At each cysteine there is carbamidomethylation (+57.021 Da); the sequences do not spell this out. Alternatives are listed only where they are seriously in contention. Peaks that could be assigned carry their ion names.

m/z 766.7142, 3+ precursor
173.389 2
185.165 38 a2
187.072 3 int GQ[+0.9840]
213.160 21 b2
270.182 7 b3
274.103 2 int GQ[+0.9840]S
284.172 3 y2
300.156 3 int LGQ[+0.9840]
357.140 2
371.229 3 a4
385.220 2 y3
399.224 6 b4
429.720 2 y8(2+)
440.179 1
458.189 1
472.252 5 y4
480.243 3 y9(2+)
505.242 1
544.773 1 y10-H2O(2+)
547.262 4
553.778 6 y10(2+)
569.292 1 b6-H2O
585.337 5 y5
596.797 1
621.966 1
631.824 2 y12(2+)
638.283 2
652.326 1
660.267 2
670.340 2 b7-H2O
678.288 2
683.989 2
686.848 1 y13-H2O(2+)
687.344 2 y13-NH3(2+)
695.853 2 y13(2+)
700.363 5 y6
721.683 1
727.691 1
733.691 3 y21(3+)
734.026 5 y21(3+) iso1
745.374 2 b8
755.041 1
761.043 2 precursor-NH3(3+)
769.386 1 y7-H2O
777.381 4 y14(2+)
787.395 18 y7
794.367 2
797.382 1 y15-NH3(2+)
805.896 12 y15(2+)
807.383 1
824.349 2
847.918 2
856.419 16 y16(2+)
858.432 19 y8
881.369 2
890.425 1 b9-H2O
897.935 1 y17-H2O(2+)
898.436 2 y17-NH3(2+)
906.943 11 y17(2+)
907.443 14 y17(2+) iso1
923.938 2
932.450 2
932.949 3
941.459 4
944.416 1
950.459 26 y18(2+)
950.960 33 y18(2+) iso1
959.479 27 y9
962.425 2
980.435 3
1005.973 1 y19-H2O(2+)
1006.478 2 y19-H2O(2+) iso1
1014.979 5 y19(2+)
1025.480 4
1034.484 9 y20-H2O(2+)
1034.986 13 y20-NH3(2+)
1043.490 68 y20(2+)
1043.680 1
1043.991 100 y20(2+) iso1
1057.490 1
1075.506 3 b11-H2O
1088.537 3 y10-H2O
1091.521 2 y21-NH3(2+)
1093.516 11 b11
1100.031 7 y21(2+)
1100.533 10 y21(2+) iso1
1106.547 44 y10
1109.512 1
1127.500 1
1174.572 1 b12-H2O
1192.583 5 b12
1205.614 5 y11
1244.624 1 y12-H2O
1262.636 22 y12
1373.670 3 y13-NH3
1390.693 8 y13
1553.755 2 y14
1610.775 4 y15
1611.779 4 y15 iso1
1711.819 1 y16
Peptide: VLGQ[+0.9840]STTGYQGVFTASDLSTHK
Posterior probability: 99%
PTMs: deamidation on Q4
Explained intensity: 91%
Bonds covered: 20 of 21
Protein's organism: Ferrimicrobium acidiphilum
Measured neutral mass: 2297.121 Da
Residues whose order the peaks leave open: H21-K22

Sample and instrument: Organism(s): Ferrimicrobium acidiphilum DSM 19497. Sample conditions: run type: fraction series; strain: DSM 19497; material: cells; fraction: basic reverse phase fraction 11. Digestion of the proteins employed trypsin. Instrument and fragmentation method: Orbitrap Fusion, HCD.